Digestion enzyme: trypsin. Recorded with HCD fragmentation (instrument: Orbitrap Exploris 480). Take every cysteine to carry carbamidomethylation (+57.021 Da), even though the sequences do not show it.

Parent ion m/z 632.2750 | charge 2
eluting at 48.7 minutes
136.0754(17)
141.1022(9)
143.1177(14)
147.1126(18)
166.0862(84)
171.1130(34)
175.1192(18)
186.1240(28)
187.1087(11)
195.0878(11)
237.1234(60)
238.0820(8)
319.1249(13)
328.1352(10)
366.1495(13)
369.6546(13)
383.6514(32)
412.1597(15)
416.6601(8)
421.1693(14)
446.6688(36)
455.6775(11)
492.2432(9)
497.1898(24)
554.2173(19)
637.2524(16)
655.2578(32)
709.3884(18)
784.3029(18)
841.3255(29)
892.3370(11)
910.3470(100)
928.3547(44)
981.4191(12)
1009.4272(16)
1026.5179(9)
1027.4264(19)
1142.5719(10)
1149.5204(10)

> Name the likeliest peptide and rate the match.
HGGNMGTEGSVAF 99%

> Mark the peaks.
143.12 -> internal VA-CO; 166.09 -> y1; 171.11 -> internal VA; 187.11 -> internal SV; 195.09 -> b2; 237.12 -> y2; 319.12 -> b7-H2O++; 328.14 -> b7++; 366.15 -> b4; 383.65 -> b8-H2O++; 412.16 -> b9-H2O++; 421.17 -> b9++; 455.68 -> b10-H2O++; 497.19 -> b5; 554.22 -> b6; 637.25 -> b7-H2O; 655.26 -> b7; 784.30 -> b8; 841.33 -> b9; 910.35 -> b10-H2O; 928.35 -> b10; 1009.43 -> b11-H2O; 1027.43 -> b11

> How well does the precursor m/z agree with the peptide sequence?
With a calculated m/z of 632.2748, the error comes to +0.4 ppm.

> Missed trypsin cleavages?
No missed sites.

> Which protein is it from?
Probable transcriptional regulatory protein Rmet_0785 (Rmet_0785, Q1LQA5), residues 120 to 132.